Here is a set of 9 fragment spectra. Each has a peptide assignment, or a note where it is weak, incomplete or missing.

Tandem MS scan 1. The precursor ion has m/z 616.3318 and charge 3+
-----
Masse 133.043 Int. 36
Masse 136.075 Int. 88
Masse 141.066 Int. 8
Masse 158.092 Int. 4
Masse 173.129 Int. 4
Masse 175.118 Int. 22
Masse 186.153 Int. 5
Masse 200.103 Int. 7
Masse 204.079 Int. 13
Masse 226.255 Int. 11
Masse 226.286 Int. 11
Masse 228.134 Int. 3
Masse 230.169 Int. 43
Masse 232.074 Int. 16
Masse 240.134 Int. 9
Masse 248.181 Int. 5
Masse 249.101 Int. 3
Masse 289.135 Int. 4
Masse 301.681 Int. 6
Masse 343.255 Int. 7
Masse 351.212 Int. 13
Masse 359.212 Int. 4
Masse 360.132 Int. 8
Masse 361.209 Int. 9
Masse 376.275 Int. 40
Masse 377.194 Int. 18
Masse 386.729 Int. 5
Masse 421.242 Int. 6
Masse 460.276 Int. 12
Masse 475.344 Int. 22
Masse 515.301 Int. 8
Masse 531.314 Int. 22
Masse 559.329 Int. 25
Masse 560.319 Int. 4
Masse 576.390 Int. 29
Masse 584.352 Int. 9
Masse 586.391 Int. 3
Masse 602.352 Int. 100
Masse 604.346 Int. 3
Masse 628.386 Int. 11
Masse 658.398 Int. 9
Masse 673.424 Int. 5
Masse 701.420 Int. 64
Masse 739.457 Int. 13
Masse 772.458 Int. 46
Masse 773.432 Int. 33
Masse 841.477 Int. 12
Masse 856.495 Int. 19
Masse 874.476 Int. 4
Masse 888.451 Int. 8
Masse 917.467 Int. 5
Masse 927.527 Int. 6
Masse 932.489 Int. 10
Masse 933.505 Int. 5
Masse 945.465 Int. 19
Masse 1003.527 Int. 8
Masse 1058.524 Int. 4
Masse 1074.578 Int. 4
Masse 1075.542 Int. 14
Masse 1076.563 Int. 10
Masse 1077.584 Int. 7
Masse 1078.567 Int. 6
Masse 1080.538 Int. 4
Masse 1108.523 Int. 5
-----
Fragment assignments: 376.275 y1, 475.344 y2, 576.390 y3, 739.457 y4, 1074.578 y7, 343.255 b1, 559.329 b3, 658.398 b4, 773.432 b5, 888.451 b6, 945.465 b7, 1108.523 b8, 1080.538 a8, 136.075 immonium Y, 230.169 whole tag
Ranking:
1. [TMT6plex]-ITDVDN[Deamidated]GYYTVK[TMT6plex] - 0.99
Molecular formula: C78[13C]8H133N15[15N]2O27
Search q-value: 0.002
Observed mass: 1845.974 Da

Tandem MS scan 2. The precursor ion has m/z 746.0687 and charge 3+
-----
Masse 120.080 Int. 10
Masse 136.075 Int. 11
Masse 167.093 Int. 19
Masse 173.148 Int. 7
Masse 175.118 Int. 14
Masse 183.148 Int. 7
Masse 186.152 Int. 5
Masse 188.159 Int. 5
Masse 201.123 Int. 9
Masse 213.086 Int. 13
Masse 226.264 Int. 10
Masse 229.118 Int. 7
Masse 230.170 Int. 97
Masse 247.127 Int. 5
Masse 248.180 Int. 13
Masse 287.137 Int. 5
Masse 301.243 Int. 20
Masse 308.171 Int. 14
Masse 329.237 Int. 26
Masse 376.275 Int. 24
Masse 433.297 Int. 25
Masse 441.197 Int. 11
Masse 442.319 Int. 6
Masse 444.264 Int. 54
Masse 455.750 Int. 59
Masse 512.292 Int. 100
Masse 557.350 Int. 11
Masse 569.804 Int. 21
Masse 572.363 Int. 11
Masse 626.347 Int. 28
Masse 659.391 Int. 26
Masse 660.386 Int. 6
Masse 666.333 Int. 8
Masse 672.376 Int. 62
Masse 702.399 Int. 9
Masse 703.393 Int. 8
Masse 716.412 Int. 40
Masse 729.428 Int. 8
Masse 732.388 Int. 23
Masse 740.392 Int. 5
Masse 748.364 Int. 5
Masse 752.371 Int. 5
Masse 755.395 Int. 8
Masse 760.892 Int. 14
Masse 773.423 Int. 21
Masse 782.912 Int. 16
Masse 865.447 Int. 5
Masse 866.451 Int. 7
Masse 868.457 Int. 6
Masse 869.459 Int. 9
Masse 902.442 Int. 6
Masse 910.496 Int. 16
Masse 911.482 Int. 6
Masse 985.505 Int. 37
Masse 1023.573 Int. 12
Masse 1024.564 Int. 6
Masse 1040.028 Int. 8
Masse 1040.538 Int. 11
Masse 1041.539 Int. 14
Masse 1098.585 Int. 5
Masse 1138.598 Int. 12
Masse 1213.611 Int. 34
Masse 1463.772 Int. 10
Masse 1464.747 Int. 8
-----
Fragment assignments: 376.275 y1, 433.297 y2, 659.391 y4, 716.412 y5, 910.496 y6, 455.750 y6^2, 1023.573 y7, 512.292 y7^2, 1138.598 y8, 569.804 y8^2, 626.347 y9^2, 1463.772 y11, 732.388 y11^2, 782.912 y12^2, 329.237 b1, 444.264 b2, 557.350 b3, 672.376 b4, 773.423 b5, 985.505 b7, 1098.585 b8, 1213.611 b9, 760.892 b11^2, 902.442 b14^2, 301.243 a1, 740.392 p-17^3, 201.123 int. DI-28, 213.086 int. PD, 229.118 int. DI, 308.171 int. IH[Carbamidomethyl], 441.197 int. PDID, 748.364 int. PDIDIH[Carbamidomethyl], 230.170 whole tag
Ranking:
1. [TMT6plex]-VDIDTPDIDIH[Carbamidomethyl]GPEGK[TMT6plex] - 0.75
Observed mass: 2235.184 Da

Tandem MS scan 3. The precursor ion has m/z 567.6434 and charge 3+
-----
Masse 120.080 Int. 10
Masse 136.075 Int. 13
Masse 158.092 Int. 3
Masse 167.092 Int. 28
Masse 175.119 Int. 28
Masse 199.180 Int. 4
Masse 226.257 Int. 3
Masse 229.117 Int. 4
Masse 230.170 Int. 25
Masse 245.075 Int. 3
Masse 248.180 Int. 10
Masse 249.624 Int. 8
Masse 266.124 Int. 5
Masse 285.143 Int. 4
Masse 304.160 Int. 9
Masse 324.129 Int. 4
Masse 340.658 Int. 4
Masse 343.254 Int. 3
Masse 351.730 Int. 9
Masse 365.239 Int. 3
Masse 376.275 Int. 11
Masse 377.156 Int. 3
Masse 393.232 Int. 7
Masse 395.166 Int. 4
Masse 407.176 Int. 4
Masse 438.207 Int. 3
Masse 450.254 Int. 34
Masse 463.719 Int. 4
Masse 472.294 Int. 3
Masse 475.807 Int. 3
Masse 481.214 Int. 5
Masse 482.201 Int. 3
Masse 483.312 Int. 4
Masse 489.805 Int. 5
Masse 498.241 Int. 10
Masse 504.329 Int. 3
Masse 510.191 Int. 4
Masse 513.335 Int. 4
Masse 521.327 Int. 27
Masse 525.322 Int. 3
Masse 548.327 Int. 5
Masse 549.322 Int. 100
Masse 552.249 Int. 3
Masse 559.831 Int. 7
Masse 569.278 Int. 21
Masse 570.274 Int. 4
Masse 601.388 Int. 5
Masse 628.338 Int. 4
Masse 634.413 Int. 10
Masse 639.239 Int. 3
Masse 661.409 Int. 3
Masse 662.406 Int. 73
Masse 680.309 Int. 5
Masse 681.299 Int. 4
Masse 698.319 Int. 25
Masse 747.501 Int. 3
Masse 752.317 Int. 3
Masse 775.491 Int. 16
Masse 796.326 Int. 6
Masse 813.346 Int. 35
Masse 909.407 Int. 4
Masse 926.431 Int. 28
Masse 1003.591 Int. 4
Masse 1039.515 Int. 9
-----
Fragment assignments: 175.119 y1, 304.160 y2, 498.241 y3, 249.624 y3^2, 569.278 y4, 285.143 y4^2, 698.319 y5, 813.346 y6, 407.176 y6^2, 926.431 y7, 463.719 y7^2, 1039.515 y8, 393.232 b1, 450.254 b2, 549.322 b3, 662.406 b4, 775.491 b5, 1003.591 b7, 158.092 y1-17, 481.214 y3-17, 552.249 y4-17, 680.309 y5-18, 681.299 y5-17, 340.658 y5-18^2, 796.326 y6-17, 909.407 y7-17, 365.239 a1, 521.327 a3, 634.413 a4, 229.117 int. LD, 245.075 int. DE, 266.124 int. AH[Carbamidomethyl], 324.129 int. H[Carbamidomethyl]E, 377.156 int. EAH[Carbamidomethyl]-18, 395.166 int. EAH[Carbamidomethyl], 510.191 int. DEAH[Carbamidomethyl], 136.075 immonium Y, 230.170 whole tag
Ranking:
1. [TMT6plex]-YGVIILDEAH[Carbamidomethyl]ER - 0.75
Observed mass: 1699.908 Da

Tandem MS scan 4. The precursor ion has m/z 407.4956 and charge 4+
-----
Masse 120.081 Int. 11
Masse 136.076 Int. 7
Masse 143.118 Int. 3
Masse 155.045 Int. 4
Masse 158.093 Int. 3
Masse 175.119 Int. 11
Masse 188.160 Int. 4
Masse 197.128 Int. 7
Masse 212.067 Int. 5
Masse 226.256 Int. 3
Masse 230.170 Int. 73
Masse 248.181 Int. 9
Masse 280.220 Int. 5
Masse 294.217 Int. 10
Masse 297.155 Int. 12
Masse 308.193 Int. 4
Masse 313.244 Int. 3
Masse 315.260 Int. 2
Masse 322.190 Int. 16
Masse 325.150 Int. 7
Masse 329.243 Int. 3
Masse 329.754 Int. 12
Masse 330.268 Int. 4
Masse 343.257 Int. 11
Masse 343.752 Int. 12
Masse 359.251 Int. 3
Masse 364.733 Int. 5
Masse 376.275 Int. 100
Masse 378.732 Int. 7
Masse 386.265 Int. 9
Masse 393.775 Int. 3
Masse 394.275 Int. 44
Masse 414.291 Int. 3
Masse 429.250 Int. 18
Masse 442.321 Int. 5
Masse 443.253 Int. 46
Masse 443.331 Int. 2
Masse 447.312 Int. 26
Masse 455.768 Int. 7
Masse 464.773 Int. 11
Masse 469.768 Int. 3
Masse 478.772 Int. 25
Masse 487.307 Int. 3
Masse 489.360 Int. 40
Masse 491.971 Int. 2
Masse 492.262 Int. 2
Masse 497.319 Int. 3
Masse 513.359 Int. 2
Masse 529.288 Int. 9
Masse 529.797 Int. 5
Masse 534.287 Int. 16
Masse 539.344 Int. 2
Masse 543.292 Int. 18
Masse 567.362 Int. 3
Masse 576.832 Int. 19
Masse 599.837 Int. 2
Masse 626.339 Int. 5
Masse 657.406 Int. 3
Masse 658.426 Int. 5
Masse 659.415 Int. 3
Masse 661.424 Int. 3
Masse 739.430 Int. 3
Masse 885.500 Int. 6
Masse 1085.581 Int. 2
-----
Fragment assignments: nothing assigned
Ranking: none found
Observed mass: 1625.953 Da

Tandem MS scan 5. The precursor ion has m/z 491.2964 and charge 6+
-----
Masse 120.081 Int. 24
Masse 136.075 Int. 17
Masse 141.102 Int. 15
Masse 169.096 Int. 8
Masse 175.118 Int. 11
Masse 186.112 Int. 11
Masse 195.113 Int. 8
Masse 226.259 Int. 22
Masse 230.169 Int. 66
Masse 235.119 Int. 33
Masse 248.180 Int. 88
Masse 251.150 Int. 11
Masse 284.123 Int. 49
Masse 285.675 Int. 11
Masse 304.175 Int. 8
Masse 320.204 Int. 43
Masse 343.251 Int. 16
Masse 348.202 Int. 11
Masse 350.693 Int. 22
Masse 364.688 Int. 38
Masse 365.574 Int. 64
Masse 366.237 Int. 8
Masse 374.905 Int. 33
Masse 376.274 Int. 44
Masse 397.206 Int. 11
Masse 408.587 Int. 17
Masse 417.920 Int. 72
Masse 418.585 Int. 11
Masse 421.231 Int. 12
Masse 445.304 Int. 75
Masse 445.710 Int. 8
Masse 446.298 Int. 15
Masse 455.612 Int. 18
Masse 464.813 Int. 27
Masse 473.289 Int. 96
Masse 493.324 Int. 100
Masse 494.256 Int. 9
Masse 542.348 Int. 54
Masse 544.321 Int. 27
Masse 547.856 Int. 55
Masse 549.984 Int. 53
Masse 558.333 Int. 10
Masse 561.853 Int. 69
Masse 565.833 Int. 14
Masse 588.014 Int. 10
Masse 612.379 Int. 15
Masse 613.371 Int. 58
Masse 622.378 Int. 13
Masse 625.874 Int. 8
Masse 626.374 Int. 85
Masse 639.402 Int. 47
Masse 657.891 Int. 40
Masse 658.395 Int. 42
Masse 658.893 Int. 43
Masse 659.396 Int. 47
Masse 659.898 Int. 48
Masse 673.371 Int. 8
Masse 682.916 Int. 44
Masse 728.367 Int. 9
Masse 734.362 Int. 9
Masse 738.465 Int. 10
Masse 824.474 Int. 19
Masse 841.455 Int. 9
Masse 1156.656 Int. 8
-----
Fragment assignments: 376.274 y1, 542.348 y3, 639.402 y4, 320.204 y4^2, 738.465 y5, 464.813 b4^2, 493.324 b5^2, 561.853 b6^2, 374.905 b6^3, 626.374 b7^2, 417.920 b7^3, 682.916 b8^2, 455.612 b8^3, 824.474 b11^2, 549.984 b11^3, 622.378 y4-17, 141.102 int. PA-28, 169.096 int. PA, 195.113 int. PP, 235.119 int. PH, 251.150 int. HL, 284.123 int. PAD, 348.202 int. PHL, 397.206 int. LPAD, 494.256 int. PADLP, 544.321 int. PPHLV, 230.169 whole tag
Ranking:
1. [TMT6plex]-VK[TMT6plex]LEGHELPADLPPHLVPPS[Dehydrated]K[TMT6plex] - 0.90
Molecular formula: C129[13C]12H227N30[15N]3O34
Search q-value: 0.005
Observed mass: 2941.735 Da

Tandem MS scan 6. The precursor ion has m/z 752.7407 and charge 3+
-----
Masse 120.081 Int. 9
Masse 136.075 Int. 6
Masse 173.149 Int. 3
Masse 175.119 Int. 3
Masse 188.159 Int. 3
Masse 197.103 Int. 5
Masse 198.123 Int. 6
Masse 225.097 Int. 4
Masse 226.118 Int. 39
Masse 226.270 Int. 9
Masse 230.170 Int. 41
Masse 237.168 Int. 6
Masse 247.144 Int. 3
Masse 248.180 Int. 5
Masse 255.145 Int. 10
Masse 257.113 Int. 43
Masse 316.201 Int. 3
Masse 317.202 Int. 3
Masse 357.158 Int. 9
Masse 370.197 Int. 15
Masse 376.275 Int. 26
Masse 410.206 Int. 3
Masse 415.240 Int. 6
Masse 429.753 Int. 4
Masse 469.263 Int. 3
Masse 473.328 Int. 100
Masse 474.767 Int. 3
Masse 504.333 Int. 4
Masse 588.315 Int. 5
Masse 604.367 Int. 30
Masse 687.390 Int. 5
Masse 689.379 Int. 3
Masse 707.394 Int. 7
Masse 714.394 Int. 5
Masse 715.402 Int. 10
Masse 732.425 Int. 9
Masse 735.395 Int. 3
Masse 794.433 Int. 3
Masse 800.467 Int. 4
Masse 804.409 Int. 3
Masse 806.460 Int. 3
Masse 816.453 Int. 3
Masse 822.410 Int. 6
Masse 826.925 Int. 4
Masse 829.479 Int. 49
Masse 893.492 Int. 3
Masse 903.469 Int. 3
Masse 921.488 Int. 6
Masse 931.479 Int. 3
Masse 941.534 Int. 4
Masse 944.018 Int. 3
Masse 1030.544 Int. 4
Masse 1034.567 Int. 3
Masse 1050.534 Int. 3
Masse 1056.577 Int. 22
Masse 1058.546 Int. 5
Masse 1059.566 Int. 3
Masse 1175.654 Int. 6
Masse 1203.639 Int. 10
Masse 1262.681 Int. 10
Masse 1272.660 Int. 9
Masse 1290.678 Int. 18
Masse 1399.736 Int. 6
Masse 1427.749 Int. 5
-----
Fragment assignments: 376.275 y1, 473.328 y2, 237.168 y2^2, 604.367 y3, 732.425 y4, 829.479 y5, 415.240 y5^2, 1056.577 b7, 1203.639 b8, 1290.678 b9, 1427.749 b10, 826.925 b12^2, 715.402 y4-17, 1272.660 b9-18, 1175.654 a8, 1262.681 a9, 1399.736 a10, 197.103 int. SH-28, 198.123 int. PQ-28, 225.097 int. SH, 226.118 int. PQ, 357.158 int. PQM, 120.081 immonium F, 230.170 whole tag
Ranking:
1. [TMT6plex]-GVIVDK[Succinyl]DFSHPQMPK[TMT6plex] - 0.85
Molecular formula: C96[13C]8H164N22[15N]2O29S
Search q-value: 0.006
Observed mass: 2255.200 Da

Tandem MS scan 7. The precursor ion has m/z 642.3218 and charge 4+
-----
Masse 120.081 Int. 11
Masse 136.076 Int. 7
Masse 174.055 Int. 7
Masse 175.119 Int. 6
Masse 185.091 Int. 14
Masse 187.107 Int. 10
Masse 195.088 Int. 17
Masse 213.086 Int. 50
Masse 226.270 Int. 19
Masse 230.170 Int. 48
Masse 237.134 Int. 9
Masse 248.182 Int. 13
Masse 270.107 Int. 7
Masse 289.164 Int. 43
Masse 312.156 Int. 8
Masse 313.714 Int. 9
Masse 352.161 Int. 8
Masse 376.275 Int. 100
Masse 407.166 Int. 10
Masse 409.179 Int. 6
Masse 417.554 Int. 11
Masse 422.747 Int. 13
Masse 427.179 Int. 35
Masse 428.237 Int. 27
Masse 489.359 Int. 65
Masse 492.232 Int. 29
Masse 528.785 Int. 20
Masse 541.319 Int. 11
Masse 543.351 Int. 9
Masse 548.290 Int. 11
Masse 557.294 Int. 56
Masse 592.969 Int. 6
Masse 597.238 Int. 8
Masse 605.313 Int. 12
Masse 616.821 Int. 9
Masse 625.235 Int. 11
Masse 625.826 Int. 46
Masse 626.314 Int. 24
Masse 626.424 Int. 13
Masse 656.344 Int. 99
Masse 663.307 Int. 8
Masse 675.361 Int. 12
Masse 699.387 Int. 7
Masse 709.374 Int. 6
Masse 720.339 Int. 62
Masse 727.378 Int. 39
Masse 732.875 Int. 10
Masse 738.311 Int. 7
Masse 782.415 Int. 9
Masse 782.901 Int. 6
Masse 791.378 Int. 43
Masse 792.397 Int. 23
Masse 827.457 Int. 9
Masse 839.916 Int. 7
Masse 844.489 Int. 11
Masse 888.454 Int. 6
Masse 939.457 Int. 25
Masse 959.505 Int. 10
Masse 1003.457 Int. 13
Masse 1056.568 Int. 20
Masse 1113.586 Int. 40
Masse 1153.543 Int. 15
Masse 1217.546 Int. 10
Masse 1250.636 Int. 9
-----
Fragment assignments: 376.275 y1, 489.359 y2, 626.424 y3, 313.714 y3^2, 844.489 y4, 422.747 y4^2, 959.505 y5, 1056.568 y6, 528.785 y6^2, 1113.586 y7, 557.294 y7^2, 1250.636 y8, 625.826 y8^2, 417.554 y8^3, 675.361 y9^2, 732.875 y10^2, 782.415 y11^2, 839.916 y12^2, 888.454 y13^2, 492.232 b2, 605.313 b3, 720.339 b4, 791.378 b5, 1003.457 b7, 1217.546 b9, 827.457 y4-17, 548.290 y7-18^2, 616.821 y8-18^2, 541.319 b3-64, 656.344 b4-64, 727.378 b5-64, 939.457 b7-64, 185.091 int. PD-28, 195.088 int. HG, 213.086 int. PD, 237.134 int. VH, 270.107 int. GPD, 312.156 int. PDV, 352.161 int. DVH, 407.166 int. HGPD, 409.179 int. DVHG, 427.179 int. PDVD, 663.307 int. PDVDVH, 230.170 whole tag
Ranking:
1. [TMT6plex]-M[Oxidation]DIDAPDVDVHGPDW[Dioxidation]HLK[TMT6plex] - 0.90
Molecular formula: C107[13C]8H174N26[15N]2O36S
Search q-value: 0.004
Observed mass: 2565.258 Da

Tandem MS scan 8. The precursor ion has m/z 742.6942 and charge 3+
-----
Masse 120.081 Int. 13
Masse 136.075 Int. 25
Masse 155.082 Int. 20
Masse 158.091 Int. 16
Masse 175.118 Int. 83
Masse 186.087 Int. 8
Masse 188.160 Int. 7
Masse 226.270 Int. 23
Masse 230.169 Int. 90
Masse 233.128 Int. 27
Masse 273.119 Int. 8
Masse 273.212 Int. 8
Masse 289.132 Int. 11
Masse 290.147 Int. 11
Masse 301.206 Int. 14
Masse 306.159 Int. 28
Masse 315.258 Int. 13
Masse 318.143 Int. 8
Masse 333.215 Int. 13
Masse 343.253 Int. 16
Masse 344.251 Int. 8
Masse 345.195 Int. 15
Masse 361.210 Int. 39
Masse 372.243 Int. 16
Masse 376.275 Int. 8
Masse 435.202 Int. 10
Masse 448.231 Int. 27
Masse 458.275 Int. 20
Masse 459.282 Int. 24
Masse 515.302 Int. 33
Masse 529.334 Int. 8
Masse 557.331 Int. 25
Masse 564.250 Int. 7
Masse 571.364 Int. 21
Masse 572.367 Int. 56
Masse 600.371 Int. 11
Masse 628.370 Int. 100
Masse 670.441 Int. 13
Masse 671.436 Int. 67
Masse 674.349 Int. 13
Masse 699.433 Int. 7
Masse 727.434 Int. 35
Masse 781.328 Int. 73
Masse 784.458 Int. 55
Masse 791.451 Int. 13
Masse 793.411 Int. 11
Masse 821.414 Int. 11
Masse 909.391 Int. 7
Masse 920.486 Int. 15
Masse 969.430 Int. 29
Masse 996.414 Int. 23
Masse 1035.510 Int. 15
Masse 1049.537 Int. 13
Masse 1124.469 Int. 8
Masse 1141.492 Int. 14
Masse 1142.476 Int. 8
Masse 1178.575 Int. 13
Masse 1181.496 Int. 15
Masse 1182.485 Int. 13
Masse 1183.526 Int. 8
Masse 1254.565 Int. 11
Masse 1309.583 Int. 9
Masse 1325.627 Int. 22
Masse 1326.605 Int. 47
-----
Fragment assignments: 175.118 y1, 290.147 y2, 781.328 y6, 909.391 y7, 996.414 y8, 1124.469 y9, 1181.496 y10, 361.210 b1, 557.331 b3, 628.370 b4, 727.434 b5, 784.458 b6, 158.091 y1-17, 273.119 y2-17, 333.215 a1, 529.334 a3, 600.371 a4, 318.143 int. GPY, 120.081 immonium F, 136.075 immonium Y, 230.169 whole tag
Ranking:
1. [TMT6plex]-MPVAVGPYGQSQPSC[Carbamidomethyl]FDR as its M+1 isotope - 0.99
Molecular formula: C94[13C]4H150N25[15N]O29S2
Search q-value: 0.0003
Observed mass: 2225.061 Da (M+1 peak)

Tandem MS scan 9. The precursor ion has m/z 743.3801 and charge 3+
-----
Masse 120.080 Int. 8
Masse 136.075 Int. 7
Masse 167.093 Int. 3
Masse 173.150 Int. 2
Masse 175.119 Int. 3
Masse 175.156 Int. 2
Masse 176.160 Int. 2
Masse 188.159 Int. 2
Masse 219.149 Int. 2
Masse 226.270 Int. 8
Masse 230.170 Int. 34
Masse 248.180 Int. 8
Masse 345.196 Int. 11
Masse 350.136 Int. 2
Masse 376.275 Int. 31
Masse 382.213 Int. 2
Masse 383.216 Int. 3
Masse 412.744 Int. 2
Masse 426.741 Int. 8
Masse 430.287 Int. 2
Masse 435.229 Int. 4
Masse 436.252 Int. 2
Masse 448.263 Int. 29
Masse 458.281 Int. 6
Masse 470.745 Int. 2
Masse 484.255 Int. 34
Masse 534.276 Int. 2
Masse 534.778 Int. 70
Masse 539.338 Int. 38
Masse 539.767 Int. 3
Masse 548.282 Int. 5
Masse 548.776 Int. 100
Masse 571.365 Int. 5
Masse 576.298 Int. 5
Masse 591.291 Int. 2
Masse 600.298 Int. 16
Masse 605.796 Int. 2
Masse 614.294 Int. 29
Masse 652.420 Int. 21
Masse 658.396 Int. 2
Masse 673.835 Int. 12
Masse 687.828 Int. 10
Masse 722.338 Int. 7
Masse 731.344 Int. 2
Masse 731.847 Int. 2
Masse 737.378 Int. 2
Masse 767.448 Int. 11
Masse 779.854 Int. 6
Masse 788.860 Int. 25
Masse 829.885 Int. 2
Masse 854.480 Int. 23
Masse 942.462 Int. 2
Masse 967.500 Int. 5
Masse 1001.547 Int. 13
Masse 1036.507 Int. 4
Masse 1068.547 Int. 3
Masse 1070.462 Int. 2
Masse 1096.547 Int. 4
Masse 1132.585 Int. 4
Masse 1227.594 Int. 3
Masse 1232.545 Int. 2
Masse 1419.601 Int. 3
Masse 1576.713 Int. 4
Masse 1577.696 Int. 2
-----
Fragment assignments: 376.275 y1, 539.338 y2, 652.420 y3, 767.448 y4, 854.480 y5, 1001.547 y6, 1132.585 y7, 345.196 b1, 458.281 b2, 571.365 b3, 658.396 b4, 426.741 b5^2, 967.500 b6, 484.255 b6^2, 1096.547 b7, 548.776 b7^2, 1227.594 b8, 614.294 b8^2, 687.828 b9^2, 731.344 b10^2, 1576.713 b11, 788.860 b11^2, 539.767 b7-18^2, 722.338 b10-18^2, 779.854 b11-18^2, 430.287 a2, 1068.547 a7, 737.378 p-18^3, 350.136 int. FSD, 120.080 immonium F, 136.075 immonium Y, 230.170 whole tag, 731.847 b10^2 iso1
Ranking:
1. [TMT6plex]-DLISH[Carbamidomethyl]DEMFSDIYK[TMT6plex] - 0.75
Observed mass: 2227.118 Da

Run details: The sample analysed here came from Homo sapiens. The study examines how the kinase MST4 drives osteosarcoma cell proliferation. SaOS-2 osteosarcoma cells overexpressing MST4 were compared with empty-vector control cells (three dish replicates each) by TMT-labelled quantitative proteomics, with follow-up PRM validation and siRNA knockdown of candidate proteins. Conditions of this sample: strain: SaOS-2; material: osteosarcoma cells; tmt mix: MST4 overexpression and empty vector control, three replicates each. Proteolysis: trypsin. Which instrument and fragmentation? Orbitrap Fusion and HCD.